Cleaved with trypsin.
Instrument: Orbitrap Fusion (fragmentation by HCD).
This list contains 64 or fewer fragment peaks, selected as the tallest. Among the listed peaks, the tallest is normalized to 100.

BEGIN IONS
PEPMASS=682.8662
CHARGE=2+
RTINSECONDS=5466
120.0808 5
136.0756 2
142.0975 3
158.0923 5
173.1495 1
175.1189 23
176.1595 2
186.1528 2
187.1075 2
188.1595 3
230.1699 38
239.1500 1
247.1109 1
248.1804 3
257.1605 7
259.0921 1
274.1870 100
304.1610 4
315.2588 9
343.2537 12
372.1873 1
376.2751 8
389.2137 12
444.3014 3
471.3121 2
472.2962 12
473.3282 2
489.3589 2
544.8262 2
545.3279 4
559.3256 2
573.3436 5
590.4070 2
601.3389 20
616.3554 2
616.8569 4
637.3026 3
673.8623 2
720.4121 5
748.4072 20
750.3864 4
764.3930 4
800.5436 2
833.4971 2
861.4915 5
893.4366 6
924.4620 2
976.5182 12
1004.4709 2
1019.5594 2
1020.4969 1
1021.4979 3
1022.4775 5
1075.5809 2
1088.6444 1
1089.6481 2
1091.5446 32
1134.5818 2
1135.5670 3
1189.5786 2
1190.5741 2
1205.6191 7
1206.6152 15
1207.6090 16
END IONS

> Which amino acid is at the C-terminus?
Arginine [R].

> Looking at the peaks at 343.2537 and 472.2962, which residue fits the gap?
With a residue mass of 129.0426, glutamate (E) matches the gap of 129.0425.

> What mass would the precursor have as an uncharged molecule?
With 1.00728 as the proton mass, (m/z − 1.00728) × 2 = 1363.718 Da.

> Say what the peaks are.
* 274.1870 = y2
* 230.1699 = cleaved tag
* 1091.5446 = b7
* 175.1189 = y1
* 748.4072 = b4
* 601.3389 = b3
* 472.2962 = b2
* 389.2137 = y3
* 976.5182 = b6
* 343.2537 = b1
* 315.2588 = a1
* 257.1605 = y2-NH3
* 893.4366 = y7
* 861.4915 = b5
* 720.4121 = a4
* 120.0808 = imm. F
* 158.0923 = y1-NH3
* 573.3436 = a3
* 1022.4775 = y8
* 764.3930 = y6
* 444.3014 = a2
* 1004.4709 = y8-H2O
* 673.8623 = precursor-H2O^2
* 833.4971 = a5
* 259.0921 = int. EE
* 372.1873 = y3-NH3

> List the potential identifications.
(tmt)-LEEFIDDVR 99%